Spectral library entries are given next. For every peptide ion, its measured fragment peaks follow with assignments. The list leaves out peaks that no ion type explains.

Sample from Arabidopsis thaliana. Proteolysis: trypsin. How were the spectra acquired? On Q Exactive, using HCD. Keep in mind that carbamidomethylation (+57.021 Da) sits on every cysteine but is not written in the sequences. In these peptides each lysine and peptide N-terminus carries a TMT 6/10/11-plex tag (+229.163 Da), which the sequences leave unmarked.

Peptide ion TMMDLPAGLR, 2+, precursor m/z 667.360
112.086|7 Imm-R-NH3
158.092|16 y1-NH3+
169.096|7 int. PA
175.118|44 y1+
226.118|12 int. PAG
230.169|85 intact tag
271.176|5 y2-NH3+
303.222|9 a1+
328.196|9 y3-NH3+
331.216|17 b1+
339.203|8 int. LPAG
462.257|13 b2+
496.286|19 y5-NH3+
513.311|19 y5+
593.293|7 b3+
609.373|7 y6-NH3+
626.396|99 y6+
708.320|100 b4+
741.418|8 y7+
793.415|5 a5+
821.407|41 b5+
872.469|10 y8+
873.461|5 y8+ 13C
989.504|7 b7+
1003.501|14 y9+
1046.519|14 b8+
1159.584|9 b9+
Confidence: 0.99

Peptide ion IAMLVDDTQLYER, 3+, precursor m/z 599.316
136.075|24 Imm-Y
175.118|41 y1+
215.101|10 int. VD
230.169|46 intact tag
304.161|12 y2+
315.258|10 a1+
343.254|26 b1+
414.289|57 b2+
467.224|22 y3+
545.331|100 b3+
580.311|28 y4+
630.420|16 a4+
658.412|80 b4+
708.364|20 y5+
757.474|17 b5+
809.409|22 y6+
924.444|11 y7+
987.536|9 b7+
1039.461|25 y8+
Confidence: 0.99

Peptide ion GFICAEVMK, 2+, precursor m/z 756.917
120.081|14 Imm-F
230.169|100 intact tag
287.190|9 b1+
376.272|33 y1+
406.264|10 a2+
434.255|19 b2+
507.316|11 y2+
519.347|5 a3+
547.333|9 b3+
606.385|8 y3+
707.373|11 b4+
735.414|6 y4+
806.454|6 y5+
879.446|5 a6+
907.450|21 b6+
966.499|11 y6+
1006.513|5 b7+
1007.517|5 b7+ 13C
1079.574|7 y7+
Confidence: 0.99

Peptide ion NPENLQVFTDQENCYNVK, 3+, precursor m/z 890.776
120.080|42 Imm-F
133.043|7 Imm-C(cam)
136.075|14 Imm-Y
200.140|6 int. NL-CO
221.130|6 int. FT-CO
228.134|9 int. NL
230.168|54 intact tag
242.149|8 int. LQ
244.092|9 int. EN
247.145|7 int. VF
249.123|10 int. FT
275.083|8 int. NC
341.148|7 int. PEN
344.212|55 b1+
345.140|8 int. TDQ
376.273|100 y1+
475.340|36 y2+
570.304|29 b3+
572.347|8 y3-NH3+
589.384|42 y3+
684.344|93 b4+
752.450|36 y4+
769.440|13 a5+
797.437|48 b5+
912.484|19 y5+
925.489|84 b6+
996.566|9 a7+
1009.503|8 y6-NH3+
1024.555|37 b7+
1026.532|31 y6+
1155.553|8 y7+
Confidence: 0.99

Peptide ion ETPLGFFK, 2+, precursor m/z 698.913
120.080|16 Imm-F
230.169|100 intact tag
268.163|4 int. PLG
331.216|20 a1+
359.211|46 b1+
376.274|32 y1+
432.265|10 a2+
460.258|22 b2+
523.340|15 y2+
937.556|8 y6+
Confidence: 0.99

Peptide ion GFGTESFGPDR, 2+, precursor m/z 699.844
112.086|16 Imm-R-NH3
120.080|24 Imm-F
155.080|9 int. GP
157.107|5 y1-H2O+
158.091|10 y1-NH3+
175.118|100 y1+
213.085|7 int. PD
230.169|53 intact tag
259.194|6 a1+
270.107|7 int. GPD
273.118|5 y2-NH3+
287.190|16 b1+
290.145|6 y2+
370.171|16 y3-NH3+
387.193|5 y3+
406.263|11 a2+
427.192|19 y4-NH3+
434.255|7 b2+
444.215|9 y4+
491.279|7 b3+
592.320|10 b4+
678.323|30 y6+
691.340|10 parent-NH3++
693.371|9 a5+
721.366|22 b5+
780.413|5 a6+
790.372|6 b6-H2O+
808.399|24 b6+
927.463|9 a7+
955.478|8 b7+
965.431|6 y9+
1012.502|5 b8+
1224.538|11 b10+
Confidence: 0.99